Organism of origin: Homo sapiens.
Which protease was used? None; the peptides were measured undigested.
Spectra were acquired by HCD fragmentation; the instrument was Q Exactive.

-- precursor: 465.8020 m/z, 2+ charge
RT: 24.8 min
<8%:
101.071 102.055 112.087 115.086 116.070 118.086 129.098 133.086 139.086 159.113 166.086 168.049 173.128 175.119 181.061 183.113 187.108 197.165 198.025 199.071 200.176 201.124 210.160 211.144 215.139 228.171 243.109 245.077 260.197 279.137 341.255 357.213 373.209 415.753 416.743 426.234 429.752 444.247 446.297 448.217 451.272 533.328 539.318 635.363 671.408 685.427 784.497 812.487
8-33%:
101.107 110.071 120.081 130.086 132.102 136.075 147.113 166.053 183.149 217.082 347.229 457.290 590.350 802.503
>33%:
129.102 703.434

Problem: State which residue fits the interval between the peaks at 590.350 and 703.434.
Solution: Observed 113.084, residue mass 113.084, matched to leucine or isoleucine (L/I).

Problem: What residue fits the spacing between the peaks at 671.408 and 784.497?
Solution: Measured gap 113.089 versus residue mass 113.084: a match to leucine or isoleucine (L/I).

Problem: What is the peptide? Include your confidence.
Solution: KVLGSVSLK (confidence 99%)

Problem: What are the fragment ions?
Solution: [(147.113, "y1 +K"), (260.197, "y2 +L"), (347.229, "y3 +S"), (446.297, "y4 +V"), (533.328, "y5 +S"), (590.350, "y6 +G"), (703.434, "y7 +L"), (802.503, "y8 +V"), (228.171, "b2 +KV"), (341.255, "b3 +L"), (671.408, "b7"), (784.497, "b8 +L"), (129.102, "y1-H2O"), (130.086, "y1-NH3"), (215.139, "y4-NH3++"), (685.427, "y7-H2O"), (210.160, "b2-H2O"), (211.144, "b2-NH3"), (101.107, "a1"), (200.176, "a2"), (457.290, "precursor-NH3++"), (159.113, "internal SV-CO"), (173.128, "internal SL-CO"), (183.113, "internal SL-H2O"), (187.108, "internal SV"), (201.124, "internal SL"), (357.213, "internal VLGS")]